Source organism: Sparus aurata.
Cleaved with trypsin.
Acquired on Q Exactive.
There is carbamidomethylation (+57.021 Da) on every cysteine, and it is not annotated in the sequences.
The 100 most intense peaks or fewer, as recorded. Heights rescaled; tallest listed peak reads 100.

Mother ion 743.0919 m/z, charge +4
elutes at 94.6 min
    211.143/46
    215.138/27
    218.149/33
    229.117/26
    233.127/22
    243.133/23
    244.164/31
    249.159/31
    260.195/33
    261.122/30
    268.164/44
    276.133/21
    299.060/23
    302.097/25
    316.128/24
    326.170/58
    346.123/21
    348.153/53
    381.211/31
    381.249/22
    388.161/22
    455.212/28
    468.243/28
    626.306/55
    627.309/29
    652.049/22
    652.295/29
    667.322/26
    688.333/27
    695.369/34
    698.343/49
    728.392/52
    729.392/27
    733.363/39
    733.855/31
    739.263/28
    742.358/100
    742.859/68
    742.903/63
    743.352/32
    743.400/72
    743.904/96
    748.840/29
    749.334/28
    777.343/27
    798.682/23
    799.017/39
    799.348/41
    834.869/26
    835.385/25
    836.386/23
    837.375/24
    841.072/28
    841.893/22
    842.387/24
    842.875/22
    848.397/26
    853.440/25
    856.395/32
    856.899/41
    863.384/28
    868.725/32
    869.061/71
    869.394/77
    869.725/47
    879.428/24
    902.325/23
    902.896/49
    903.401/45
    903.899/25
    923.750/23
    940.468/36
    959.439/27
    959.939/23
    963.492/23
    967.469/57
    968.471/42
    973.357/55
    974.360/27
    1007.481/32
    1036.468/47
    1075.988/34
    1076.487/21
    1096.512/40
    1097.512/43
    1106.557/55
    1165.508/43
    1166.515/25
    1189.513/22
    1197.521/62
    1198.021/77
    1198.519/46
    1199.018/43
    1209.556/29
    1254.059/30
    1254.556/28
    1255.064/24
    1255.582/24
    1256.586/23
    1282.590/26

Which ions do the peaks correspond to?
y2 (218.149) | y3 (381.211) | y4 (468.243) | y6 (688.333) | y7 (835.385) | y9 (1036.468) | y10 (1165.508) | y13²⁺ (748.840) | y14²⁺ (777.343) | y16²⁺ (902.896) | y17²⁺ (959.439) | y21²⁺ (1197.521) | y21³⁺ (798.682) | y22²⁺ (1254.059) | y23³⁺ (868.725) | b3-H2O (348.153) | int(PID) (326.170) | int(DET) (346.123) | int(PIDE) (455.212) | y21³⁺ iso1 (799.017) | y21³⁺ iso2 (799.348) | y7 iso1 (836.386) | y23³⁺ iso1 (869.061) | y23³⁺ iso2 (869.394) | y23³⁺ iso3 (869.725) | y16²⁺ iso1 (903.401) | y16²⁺ iso2 (903.899) | y17²⁺ iso1 (959.939) | y10 iso1 (1166.515) | y21²⁺ iso1 (1198.021) | y21²⁺ iso2 (1198.519) | y21²⁺ iso3 (1199.018) | y22²⁺ iso1 (1254.556) | y22²⁺ iso2 (1255.064)

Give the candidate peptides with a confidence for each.
  TTYPIDETMIHNGPPHESNFGYSYAK	99%

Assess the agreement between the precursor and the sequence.
Expected m/z 743.0907; deviation +1.6 ppm.

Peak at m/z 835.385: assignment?
The signal at m/z 835.385 corresponds to y7, namely the last 7 residues (FGYSYAK), charge 1+.

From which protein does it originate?
GDP-L-fucose synthase (GFUS, A0A671VU79), residues 139 to 164.